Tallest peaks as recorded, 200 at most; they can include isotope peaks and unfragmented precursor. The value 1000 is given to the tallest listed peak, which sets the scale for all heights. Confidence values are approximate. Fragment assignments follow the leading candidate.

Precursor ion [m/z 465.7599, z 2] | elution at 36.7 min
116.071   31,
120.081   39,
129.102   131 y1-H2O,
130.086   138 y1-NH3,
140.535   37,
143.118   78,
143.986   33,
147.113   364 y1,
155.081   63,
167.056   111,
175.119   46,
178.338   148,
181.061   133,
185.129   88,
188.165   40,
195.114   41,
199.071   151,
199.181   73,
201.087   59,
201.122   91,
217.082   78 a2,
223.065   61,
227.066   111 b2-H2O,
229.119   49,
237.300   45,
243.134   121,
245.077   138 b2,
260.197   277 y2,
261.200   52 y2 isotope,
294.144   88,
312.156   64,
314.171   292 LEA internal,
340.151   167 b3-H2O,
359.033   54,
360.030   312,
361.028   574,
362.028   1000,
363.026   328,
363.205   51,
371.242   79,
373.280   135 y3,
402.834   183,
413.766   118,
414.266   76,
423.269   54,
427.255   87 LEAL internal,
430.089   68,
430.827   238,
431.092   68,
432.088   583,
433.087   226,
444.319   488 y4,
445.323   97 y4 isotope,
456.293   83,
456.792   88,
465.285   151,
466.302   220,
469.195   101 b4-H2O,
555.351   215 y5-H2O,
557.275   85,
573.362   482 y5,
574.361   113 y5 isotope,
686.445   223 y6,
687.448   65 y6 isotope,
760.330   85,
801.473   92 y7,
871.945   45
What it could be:
1) EDLEALIK [99%]
PTMs: none; Precursor error: -1.8 ppm; Residues the ladder does not order: none

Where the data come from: Source organism: Arabidopsis thaliana. The protein sample was treated with trypsin for digestion. Tandem mass spectra were obtained on Orbitrap Fusion Lumos by means of HCD fragmentation.